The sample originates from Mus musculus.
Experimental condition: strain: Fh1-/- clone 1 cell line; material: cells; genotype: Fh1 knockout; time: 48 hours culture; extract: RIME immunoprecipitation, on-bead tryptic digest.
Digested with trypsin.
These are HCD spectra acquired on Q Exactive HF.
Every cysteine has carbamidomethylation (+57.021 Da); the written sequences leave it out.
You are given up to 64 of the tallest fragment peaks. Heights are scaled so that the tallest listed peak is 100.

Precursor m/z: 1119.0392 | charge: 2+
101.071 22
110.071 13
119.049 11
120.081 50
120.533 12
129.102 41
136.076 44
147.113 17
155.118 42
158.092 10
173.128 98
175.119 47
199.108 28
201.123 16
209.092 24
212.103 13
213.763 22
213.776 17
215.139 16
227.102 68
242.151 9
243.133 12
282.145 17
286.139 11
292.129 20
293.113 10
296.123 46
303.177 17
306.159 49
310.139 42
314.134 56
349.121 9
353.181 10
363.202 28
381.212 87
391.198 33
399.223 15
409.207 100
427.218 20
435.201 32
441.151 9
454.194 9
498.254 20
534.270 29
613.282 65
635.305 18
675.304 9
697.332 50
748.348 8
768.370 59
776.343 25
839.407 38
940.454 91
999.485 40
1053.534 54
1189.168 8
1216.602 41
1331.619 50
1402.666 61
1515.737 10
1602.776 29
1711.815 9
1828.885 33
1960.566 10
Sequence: (pyro)-QPTVPESLADYITAAYVEMR
Reliability: very high, 99%
Other candidates: none in contention
Molecular formula: C100H153N23O33S | Monoisotopic mass: 2236.0722 Da | Mass error: -3.7 ppm | Intensity explained: 76% | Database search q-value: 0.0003 | From protein: DNA replication licensing factor MCM7 (Mcm7, Q61881) | Protein positions: 570-589
Labelled peaks:
  101.071 immonium Q
  136.076 immonium Y
  158.092 y1-NH3
  173.128 internal TV-CO
  175.119 y1
  199.108 internal PT
  201.123 internal TV
  209.092 b2
  215.139 internal IT
  227.102 internal PE
  282.145 a3
  292.129 b3-H2O
  293.113 b3-NH3
  296.123 internal PES-H2O
  306.159 y2
  310.139 b3
  314.134 internal PES
  381.212 a4
  391.198 b4-H2O
  409.207 b4
  427.218 internal TVPE
  435.201 y3
  498.254 internal PESLA
  534.270 y4
  613.282 internal PESLAD
  635.305 b6
  697.332 y5
  768.370 y6
  839.407 y7
  940.454 y8
  1053.534 y9
  1216.602 y10
  1331.619 y11
  1402.666 y12
  1515.737 y13
  1602.776 y14
  1828.885 y16